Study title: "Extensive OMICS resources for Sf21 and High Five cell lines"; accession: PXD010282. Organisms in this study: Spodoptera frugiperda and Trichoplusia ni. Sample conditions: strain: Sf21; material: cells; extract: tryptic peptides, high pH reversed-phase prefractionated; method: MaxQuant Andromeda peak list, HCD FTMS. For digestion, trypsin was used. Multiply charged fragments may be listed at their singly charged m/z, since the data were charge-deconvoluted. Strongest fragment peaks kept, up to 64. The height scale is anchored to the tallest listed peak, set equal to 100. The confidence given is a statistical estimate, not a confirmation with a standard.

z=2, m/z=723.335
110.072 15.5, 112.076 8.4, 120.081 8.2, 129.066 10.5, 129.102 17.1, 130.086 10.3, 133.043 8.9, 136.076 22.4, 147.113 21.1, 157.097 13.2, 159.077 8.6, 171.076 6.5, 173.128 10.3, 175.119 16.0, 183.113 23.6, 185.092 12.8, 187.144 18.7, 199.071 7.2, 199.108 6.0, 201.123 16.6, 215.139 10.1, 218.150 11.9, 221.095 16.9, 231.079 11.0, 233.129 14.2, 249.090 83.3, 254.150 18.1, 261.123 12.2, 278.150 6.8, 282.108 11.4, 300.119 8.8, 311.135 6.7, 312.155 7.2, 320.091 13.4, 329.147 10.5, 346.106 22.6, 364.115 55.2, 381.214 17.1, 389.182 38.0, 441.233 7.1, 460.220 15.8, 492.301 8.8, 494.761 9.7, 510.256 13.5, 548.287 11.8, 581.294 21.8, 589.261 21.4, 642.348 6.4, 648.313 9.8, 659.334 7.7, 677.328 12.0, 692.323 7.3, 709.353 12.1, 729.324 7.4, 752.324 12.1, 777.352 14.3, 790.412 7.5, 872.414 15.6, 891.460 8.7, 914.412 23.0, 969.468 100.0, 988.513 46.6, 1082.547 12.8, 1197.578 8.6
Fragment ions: 147.113: y1 +K; 218.150: y2 +A; 381.214: y3 +Y; 510.256: y4 +E; 581.294: y5 +A; 709.353: y6 +Q; 872.414: y7 +Y; 969.468: y8 +P; 1082.547: y9 +L; 1197.578: y10 +D; 249.090: b2 +M(ox)T; 364.115: b3 +D; 129.102: y1-18; 130.086: y1-17; 201.123: y2-17; 692.323: y6-17; 185.092: b2-64; 231.079: b2-18; 300.119: b3-64; 346.106: b3-18; 221.095: a2; 233.129: internal PY-28; 261.123: internal PY; 311.135: internal QAE-18; 329.147: internal QAE; 389.182: internal PYQ; 460.220: internal PYQA; 589.261: internal PYQAE; 752.324: internal PYQAEY; 136.076: immonium Y
Sequences that fit:
1. M(ox)TDLPYQAEYAK (0.99)
Molecular formula: C64H96N14O22S | Calculated monoisotopic mass: 1444.6544 Da | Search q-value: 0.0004 | Precursor neutral mass: 1444.655 Da